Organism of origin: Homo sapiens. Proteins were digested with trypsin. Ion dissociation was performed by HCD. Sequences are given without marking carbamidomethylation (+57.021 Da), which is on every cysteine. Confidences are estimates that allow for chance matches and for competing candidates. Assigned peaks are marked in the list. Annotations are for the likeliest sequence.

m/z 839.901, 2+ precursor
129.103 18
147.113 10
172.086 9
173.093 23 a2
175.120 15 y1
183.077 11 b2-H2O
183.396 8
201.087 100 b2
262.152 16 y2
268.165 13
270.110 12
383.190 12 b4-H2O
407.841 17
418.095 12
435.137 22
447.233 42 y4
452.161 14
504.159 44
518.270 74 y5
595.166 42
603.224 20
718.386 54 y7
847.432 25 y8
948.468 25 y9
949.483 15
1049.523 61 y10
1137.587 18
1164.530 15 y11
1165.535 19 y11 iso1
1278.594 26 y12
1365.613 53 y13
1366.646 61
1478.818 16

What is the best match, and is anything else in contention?
EALSNDTTESLAANSR 99%

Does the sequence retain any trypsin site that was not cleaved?
No site was missed.

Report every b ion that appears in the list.
b2.

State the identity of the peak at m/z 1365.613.
m/z 1365.613 is identified as y13, representing the last 13 residues (SNDTTESLAANSR), charge 1+.

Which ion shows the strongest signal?
The ion b2 gives the peak at m/z 201.087; it corresponds to the first 2 residues (EA), charge 1+.